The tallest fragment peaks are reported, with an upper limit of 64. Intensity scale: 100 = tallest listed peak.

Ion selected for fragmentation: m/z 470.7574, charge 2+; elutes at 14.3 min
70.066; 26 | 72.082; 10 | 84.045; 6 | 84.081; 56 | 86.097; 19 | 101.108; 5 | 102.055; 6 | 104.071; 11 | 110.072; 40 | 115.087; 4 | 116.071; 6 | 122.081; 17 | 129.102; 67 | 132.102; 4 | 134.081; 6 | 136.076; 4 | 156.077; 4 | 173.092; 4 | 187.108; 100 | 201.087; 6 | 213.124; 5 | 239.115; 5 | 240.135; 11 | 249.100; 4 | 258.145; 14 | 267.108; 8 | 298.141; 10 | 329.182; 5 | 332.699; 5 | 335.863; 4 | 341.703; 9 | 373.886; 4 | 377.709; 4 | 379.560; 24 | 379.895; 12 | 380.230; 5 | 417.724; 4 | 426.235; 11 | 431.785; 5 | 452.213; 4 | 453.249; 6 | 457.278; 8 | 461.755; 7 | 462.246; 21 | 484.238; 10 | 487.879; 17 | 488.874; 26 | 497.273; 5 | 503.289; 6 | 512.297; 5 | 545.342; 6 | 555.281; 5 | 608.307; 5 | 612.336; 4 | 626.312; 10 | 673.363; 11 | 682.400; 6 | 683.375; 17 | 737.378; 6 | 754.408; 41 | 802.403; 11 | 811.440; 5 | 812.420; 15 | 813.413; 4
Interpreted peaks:
70.07 → immonium P
84.05 → immonium E-H2O
84.08 → immonium K-NH3
101.11 → a1
102.06 → immonium E
187.11 → y2
240.14 → b2-H2O
258.15 → b2
298.14 → internal PEA
329.18 → b3
377.71 → b7²⁺
417.72 → b8-NH3²⁺
426.24 → b8²⁺
457.28 → b4
461.76 → prec-H2O²⁺
462.25 → prec-NH3²⁺
484.24 → y5
612.34 → y6
683.38 → b6
737.38 → b7-NH3
754.41 → b7
812.42 → y8
Top candidate: KEAKPEAPA
Est. probability: 0.99
Modified residues: none | Formula: C41H69N11O14 | Precursor mass error: -2.4 ppm | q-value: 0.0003 | From protein: Breast carcinoma-amplified sequence 1 (BCAS1, O75363) | Location: 82-90 | Protein's organism: Homo sapiens | Precursor neutral mass: 939.500 Da | Order taken from the database: P5-E6

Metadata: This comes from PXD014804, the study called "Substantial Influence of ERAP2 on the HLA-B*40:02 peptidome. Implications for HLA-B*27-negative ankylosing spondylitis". Sample: Homo sapiens. Sample details: strain: HMy2.C1R transfected with HLA-B*40:02; material: B lymphoblastoid cells; extract: HLA class I-bound peptides (W6/32 immunoaffinity, acid elution). There was no protease digestion in this experiment. Fragmentation was carried out by HCD, with Q Exactive as the instrument.